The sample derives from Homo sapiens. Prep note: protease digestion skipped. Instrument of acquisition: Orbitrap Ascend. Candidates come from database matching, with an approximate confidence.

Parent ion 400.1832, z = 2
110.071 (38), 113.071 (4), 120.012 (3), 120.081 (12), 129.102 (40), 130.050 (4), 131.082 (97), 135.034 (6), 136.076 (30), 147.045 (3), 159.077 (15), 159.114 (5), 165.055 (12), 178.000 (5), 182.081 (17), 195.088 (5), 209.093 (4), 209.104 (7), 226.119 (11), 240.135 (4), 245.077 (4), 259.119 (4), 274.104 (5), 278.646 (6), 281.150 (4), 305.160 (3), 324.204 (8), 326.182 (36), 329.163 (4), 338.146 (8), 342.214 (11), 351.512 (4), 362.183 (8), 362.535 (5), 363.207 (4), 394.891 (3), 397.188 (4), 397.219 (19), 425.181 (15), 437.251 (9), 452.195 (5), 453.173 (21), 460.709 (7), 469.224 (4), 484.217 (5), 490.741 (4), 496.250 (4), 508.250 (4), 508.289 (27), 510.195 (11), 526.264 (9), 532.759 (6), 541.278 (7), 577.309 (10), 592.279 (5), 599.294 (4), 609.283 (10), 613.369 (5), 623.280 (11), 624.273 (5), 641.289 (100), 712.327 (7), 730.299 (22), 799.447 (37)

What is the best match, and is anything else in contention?
1. SADEAHGL [99%]

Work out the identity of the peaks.
641.289  y6
131.082  a2
110.071  Imm-H
326.182  y3
453.173  internal DEAH
397.219  y4
159.077  b2
623.280  y6-H2O
526.264  y5
338.146  internal EAH
209.104  internal AH
712.327  y7
195.088  internal HG
274.104  b3
508.250  y5-H2O
245.077  internal DE

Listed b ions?
b2 and b3.

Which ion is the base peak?
m/z 641.289 is labelled y6, which refers to the last 6 residues (DEAHGL), charge 1+.

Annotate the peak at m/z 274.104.
Peak m/z 274.104 -> b3: the first 3 residues (SAD), charge 1+.